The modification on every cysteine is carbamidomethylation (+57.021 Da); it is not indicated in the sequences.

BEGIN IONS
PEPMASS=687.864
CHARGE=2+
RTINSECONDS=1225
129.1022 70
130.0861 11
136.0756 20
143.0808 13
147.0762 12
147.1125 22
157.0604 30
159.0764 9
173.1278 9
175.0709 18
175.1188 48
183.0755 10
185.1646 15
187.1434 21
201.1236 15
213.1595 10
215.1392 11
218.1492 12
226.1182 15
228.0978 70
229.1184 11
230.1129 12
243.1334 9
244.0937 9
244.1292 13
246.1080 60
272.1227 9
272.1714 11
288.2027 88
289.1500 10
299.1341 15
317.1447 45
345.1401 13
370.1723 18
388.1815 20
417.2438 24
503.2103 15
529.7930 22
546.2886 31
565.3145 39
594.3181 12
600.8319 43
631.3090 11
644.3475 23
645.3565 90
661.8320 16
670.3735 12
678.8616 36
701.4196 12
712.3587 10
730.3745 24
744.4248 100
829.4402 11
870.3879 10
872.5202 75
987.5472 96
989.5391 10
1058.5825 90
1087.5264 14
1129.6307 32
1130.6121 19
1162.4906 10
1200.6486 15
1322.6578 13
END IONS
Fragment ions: y1 = 175.12; y2 = 288.20; y3 = 417.24; y4 = 546.29; y5 = 645.36; y6 = 744.42; y7 = 872.52; y8 = 987.55; y9 = 1058.58; y9 2+ = 529.79; y10 = 1129.63; y10 2+ = 565.31; y11 = 1200.65; y11 2+ = 600.83; y12 2+ = 644.35; b2 = 175.07; b3 = 246.11; b4 = 317.14; b5 = 388.18; b6 = 503.21; b7 = 631.31; b8 = 730.37; b9 = 829.44; b11 = 1087.53; b2-H2O = 157.06; b3-H2O = 228.10; b4-H2O = 299.13; b5-H2O = 370.17; b8-H2O = 712.36; a2 = 147.08; a4 = 289.15; parent-H2O 2+ = 678.86; int(AA) = 143.08; int(SA) = 159.08; int(VE-CO) = 201.12; int(EI-CO) = 215.14; int(VE) = 229.12; int(SAA) = 230.11; int(EI) = 243.13; int(DK) = 244.13
Match: SSAAADKVVEEIR
Confidence: firm
Close rivals: nothing close
Intensity explained: 78% | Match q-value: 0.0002 | Observed mass: 1373.713 Da | Order not fixed by the main ion series: none

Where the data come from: Digestion protease: trypsin. The fragments were produced by HCD.